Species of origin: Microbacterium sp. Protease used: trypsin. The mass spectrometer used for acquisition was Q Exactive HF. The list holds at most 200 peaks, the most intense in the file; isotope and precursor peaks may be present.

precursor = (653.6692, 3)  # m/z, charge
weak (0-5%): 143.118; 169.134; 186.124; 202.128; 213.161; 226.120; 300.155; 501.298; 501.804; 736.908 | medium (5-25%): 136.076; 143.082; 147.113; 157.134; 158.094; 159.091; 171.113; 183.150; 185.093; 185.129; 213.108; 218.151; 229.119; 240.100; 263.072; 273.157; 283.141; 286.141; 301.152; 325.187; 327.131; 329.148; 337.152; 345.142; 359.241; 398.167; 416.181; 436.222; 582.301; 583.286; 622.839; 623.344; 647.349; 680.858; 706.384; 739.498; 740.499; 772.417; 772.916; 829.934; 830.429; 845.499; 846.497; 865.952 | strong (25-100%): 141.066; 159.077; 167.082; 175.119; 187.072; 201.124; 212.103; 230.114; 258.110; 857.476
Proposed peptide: ASAADALDAGDRPLFEALR
ID confidence: 99%
Formula: C84H135N25O29; Mass error: +0.0 ppm; Order not shown by the fragments: A1-S2, L7-D8, A9-D11, P13-E16, A17-L18
Labelled peaks: 141.07 b2-H2O, 143.08 int AA, 157.13 int AL-CO, 158.09 y1-NH3, 159.08 b2, 175.12 y1, 185.13 int AL, 187.07 int AD, 201.12 int LD-CO, 202.13 int LD-CO 13C, 212.10 b3-H2O, 213.11 b3-H2O 13C, 229.12 int LD, 230.11 b3, 258.11 int AAD, 273.16 a4, 283.14 b4-H2O, 300.16 int DAL, 301.15 b4, 329.15 int AADA, 345.14 int SAAD, 359.24 y3, 398.17 b5-H2O, 416.18 b5, 501.30 y8++, 501.80 y8++ 13C, 582.30 b7-H2O, 622.84 y11++, 623.34 y11++ 13C, 736.91 y13++, 772.42 y14++, 829.93 y15++, 830.43 y15++ 13C, 845.50 y7, 846.50 y7 13C